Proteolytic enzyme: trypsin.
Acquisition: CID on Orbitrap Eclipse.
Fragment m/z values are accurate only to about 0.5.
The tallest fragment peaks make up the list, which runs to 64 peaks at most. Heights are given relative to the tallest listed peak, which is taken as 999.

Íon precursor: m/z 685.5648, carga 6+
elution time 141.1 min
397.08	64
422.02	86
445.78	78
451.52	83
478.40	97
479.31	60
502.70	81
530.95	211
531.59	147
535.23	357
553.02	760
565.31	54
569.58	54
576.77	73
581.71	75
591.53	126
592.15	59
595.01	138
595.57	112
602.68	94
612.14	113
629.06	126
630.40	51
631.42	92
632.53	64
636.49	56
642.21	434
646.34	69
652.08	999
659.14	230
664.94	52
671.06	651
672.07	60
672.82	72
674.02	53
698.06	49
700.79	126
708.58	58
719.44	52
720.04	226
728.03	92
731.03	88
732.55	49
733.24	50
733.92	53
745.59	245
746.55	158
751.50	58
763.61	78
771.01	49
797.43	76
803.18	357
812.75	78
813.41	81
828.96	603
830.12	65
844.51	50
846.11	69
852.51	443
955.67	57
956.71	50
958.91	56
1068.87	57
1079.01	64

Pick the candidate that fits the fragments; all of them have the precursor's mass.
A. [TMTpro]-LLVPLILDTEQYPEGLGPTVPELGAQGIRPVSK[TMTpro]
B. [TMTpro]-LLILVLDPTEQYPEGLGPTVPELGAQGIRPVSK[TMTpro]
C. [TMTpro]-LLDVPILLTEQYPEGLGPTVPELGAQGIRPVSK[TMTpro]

It is C, [TMTpro]-LLDVPILLTEQYPEGLGPTVPELGAQGIRPVSK[TMTpro]. The b and y ion matches total 15 for A, 15 for B and 19 for C.

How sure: confident, 99%
Fragment annotation:
y1 451.52
y6++ 502.70
y7++ 530.95
y8++ 595.01
y10++ 659.14
y13++ 828.96
y16+++ 652.08
y17+++ 671.06
y21+++ 803.18
b2 531.59
b4 745.59
b5++ 422.02
b6 955.67
b6++ 478.40
b7 1068.87
b7++ 535.23
b8++ 591.53
b9++ 642.21